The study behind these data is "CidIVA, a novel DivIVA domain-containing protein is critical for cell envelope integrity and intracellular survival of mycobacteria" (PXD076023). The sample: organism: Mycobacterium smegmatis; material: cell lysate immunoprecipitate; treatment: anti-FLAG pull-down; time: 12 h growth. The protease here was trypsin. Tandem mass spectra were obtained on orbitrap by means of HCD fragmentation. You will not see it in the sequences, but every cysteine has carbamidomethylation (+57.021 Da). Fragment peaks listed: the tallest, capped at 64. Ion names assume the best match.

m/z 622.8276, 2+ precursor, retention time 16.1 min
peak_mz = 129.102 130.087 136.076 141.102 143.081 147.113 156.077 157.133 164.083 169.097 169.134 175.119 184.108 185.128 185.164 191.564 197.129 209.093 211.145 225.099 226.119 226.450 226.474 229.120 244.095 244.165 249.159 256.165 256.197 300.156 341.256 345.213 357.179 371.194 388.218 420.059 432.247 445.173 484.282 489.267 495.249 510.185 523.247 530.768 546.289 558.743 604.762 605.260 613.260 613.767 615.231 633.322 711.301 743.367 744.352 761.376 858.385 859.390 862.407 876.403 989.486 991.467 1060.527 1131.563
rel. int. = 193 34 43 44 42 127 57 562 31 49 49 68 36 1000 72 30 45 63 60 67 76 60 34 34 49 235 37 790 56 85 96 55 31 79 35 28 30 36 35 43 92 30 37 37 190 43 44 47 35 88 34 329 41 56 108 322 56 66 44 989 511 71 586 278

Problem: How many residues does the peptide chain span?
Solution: Number of residues: 12.

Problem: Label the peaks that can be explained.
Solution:
ion	m/z
b2	185.13
y8	876.40
b3	256.17
y10	1060.53
a2	157.13
y9	989.49
y7	761.38
y11	1131.56
y1-H2O	129.10
y1	147.11
y7-NH3	744.35
y9^2+	495.25
internal-ALD	300.16
internal-AALD	371.19
y7-H2O	743.37
internal-AA	143.08
y10^2+	530.77
y1-NH3	130.09
internal-LD	229.12

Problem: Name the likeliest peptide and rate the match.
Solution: IAALDAENDGKK, confident

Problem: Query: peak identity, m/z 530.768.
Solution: It is y10^2+ at m/z 530.768: the last 10 residues (ALDAENDGKK), charge 2+.

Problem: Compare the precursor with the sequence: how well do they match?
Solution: The mass error is -0.1 ppm, as the calculated m/z is 622.8277.